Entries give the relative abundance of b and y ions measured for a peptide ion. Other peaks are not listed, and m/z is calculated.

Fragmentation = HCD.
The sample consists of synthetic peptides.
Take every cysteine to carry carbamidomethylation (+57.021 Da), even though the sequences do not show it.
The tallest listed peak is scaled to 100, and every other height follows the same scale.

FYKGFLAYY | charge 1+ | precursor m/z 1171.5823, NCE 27
311.139 17 b2
439.234 18 b3
496.255 47 b4
643.324 61 b5
756.408 100 b6
827.445 97 b7
861.451 39 y7
990.508 52 b8

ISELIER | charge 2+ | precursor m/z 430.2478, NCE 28
175.119 7 y1
201.123 14 b2
304.162 7 y2
330.166 4 b3
417.246 13 y3
443.250 1 b4
530.330 25 y4
659.372 50 y5
746.404 100 y6

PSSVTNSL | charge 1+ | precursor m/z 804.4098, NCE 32
185.092 36 b2
219.134 13 y2
272.124 100 b3
333.177 12 y3
371.193 72 b4
434.225 19 y4
472.240 36 b5
586.283 28 b6
673.315 19 b7

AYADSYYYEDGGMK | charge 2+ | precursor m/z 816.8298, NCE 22
147.113 5 y1
235.108 72 b2
306.145 31 b3
335.175 2 y3
392.196 11 y4
421.172 26 b4
507.223 14 y5
508.204 22 b5
606.747 2 y10++
636.266 26 y6
664.261 2 y11++
671.267 27 b6
699.780 21 y12++
781.311 15 y13++
799.329 74 y7
834.330 20 b7
962.392 100 y8
997.394 6 b8
1125.456 46 y9
1126.436 19 b9
1212.488 41 y10
1241.463 2 b10
1327.515 46 y11
1398.552 52 y12

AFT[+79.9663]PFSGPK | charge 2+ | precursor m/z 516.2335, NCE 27
147.113 1 y1
219.113 25 b2
244.166 3 y2
301.187 4 y3
316.674 12 y6++
388.219 8 y4
400.127 26 b3
480.715 16 y8++
535.287 9 y5
632.340 100 y6
813.354 23 y7
885.354 1 b8
960.423 2 y8

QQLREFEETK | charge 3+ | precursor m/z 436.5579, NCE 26
147.113 37 y1
248.160 90 y2
257.124 4 b2
327.161 3 y5++
377.203 16 y3
469.733 100 y7++
506.246 44 y4
526.275 97 y8++
530.757 3 b8++
581.280 21 b9++
590.304 24 y9++
653.314 17 y5
782.357 10 y6

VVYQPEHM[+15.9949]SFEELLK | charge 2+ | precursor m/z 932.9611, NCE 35
147.113 43 y1
199.144 100 b2
260.197 39 y2
362.207 25 b3
373.281 14 y3
490.266 9 b4
502.324 10 y4
575.284 15 y9++
631.366 9 y5
688.332 23 y11++
778.435 14 y6
853.420 4 b7
865.467 23 y7
1000.456 3 b8
1012.502 12 y8
1087.488 3 b9
1149.561 10 y9
1363.599 3 b11
1375.656 34 y11
1492.641 11 b12
1605.725 3 b13

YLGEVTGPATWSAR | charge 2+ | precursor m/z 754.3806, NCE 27
175.119 3 y1
246.156 2 y2
277.155 31 b2
333.188 7 y3
334.176 14 b3
394.706 2 y7++
423.217 1 y8++
463.219 26 b4
473.741 4 y9++
519.267 8 y4
523.275 3 y10++
562.287 11 b5
616.307 3 y12++
620.315 6 y5
663.335 5 b6
672.849 3 y13++
691.352 1 y6
720.356 4 b7
788.405 38 y7
845.426 69 y8
946.474 100 y9
1045.542 39 y10
1174.585 5 y11
1175.573 3 b11
1231.607 46 y12

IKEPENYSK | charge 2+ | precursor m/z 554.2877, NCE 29
147.113 3 y1
234.145 4 y2
242.186 36 b2
369.177 1 y6++
371.229 41 b3
397.208 3 y3
497.746 56 y8++
511.251 8 y4
640.294 3 y5
737.346 100 y6
866.389 80 y7
874.430 1 b7
961.463 1 b8
994.484 8 y8

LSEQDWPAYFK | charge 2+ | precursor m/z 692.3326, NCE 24
147.113 15 y1
201.123 27 b2
294.181 29 y2
330.166 7 b3
457.245 9 y3
458.225 8 b4
527.753 11 y8++
528.282 5 y4
573.251 13 b5
592.275 9 y9++
625.334 100 y5
635.791 10 y10++
759.331 11 b6
811.414 35 y6
926.441 47 y7
1054.499 36 y8
1090.484 7 b9
1183.542 29 y9
1237.552 3 b10
1270.574 33 y10

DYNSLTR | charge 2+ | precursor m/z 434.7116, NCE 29
175.119 3 y1
276.167 2 y2
279.098 10 b2
377.198 1 y6++
389.251 2 y3
393.140 4 b3
476.283 33 y4
590.326 100 y5

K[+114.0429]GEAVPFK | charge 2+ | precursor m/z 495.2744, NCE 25
147.113 15 y1
294.181 9 y2
300.167 6 b2
348.687 1 b6++
391.234 100 y3
429.209 7 b3
490.302 7 y4
500.246 7 b4
561.340 9 y5
599.315 72 b5
690.382 12 y6
696.367 4 b6
747.404 19 y7
843.436 13 b7